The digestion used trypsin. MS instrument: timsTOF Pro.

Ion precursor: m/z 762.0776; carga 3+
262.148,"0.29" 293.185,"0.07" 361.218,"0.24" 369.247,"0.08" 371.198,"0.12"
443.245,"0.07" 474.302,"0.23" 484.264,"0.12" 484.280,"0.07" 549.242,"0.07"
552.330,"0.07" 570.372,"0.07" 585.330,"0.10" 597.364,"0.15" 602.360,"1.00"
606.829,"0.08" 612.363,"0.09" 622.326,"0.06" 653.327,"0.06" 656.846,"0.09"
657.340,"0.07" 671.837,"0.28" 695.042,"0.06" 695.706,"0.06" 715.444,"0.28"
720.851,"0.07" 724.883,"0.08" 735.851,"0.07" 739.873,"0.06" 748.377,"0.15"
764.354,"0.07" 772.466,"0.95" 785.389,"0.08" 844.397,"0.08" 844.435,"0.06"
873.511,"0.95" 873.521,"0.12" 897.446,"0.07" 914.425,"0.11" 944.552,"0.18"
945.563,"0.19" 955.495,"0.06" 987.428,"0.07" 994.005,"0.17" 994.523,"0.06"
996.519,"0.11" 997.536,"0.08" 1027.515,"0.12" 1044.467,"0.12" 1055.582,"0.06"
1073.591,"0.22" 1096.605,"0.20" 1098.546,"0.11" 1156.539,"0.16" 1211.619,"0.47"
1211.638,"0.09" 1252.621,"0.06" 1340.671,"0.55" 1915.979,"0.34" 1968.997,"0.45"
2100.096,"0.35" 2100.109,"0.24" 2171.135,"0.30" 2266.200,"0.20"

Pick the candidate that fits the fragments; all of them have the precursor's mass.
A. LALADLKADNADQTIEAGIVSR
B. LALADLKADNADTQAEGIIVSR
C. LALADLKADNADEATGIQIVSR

Select C (LALADLKADNADEATGIQIVSR).

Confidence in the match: 0.99
Fragment assignments: 262.148: y2, 361.218: y3, 369.247: b4, 474.302: y4, 484.280: b5, 585.330: y5-17, 597.364: b6, 602.360: y5, 715.444: y6, 735.851: y14-18^2, 748.377: b15-17^2, 772.466: y7, 785.389: b16^2, 844.435: y16^2, 873.511: y8, 897.446: b18-17^2, 944.552: y9, 945.563: y9+i, 994.005: y19^2, 1055.582: y10-18, 1073.591: y10, 1096.605: b11, 1211.619: b12, 1340.671: b13, 1915.979: y18, 1968.997: y19-18, 2100.096: y20, 2171.135: y21